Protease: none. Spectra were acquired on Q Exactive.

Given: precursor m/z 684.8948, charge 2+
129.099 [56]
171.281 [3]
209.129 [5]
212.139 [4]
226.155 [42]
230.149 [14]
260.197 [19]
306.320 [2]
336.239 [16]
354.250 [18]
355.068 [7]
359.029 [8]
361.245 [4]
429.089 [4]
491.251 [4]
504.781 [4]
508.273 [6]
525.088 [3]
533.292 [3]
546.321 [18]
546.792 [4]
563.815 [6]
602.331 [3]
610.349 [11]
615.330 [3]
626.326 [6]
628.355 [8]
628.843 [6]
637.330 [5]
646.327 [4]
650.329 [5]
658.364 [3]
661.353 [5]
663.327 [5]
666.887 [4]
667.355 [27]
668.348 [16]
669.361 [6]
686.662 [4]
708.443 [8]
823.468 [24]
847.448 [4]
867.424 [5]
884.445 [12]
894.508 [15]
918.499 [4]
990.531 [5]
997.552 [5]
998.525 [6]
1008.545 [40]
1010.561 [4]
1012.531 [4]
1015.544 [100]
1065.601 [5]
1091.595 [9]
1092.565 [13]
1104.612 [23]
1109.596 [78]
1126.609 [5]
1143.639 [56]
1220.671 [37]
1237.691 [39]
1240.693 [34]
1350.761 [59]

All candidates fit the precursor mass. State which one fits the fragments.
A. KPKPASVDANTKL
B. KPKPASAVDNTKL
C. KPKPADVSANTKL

Answer: A

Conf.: high, 99%
Peak labels:
1015.544	y10
1109.596	b11
1143.639	y11
226.155	b2
1008.545	b10
1237.691	b12
1220.671	b12-NH3
1240.693	y12
823.468	b8
260.197	y2
546.321	y5
354.250	b3
336.239	b3-H2O
894.508	b9
230.149	internal-TK
1092.565	b11-NH3
610.349	b12-H2O 2+
1091.595	b11-H2O
708.443	b7
508.273	y10 2+
563.815	y11-NH3 2+
998.525	y10-NH3
990.531	b10-H2O
1126.609	y11-NH3
661.353	y6
209.129	b2-NH3
546.792	b11-NH3 2+
212.139	internal-TK-H2O
361.245	y3
504.781	b10 2+
918.499	y9
847.448	y8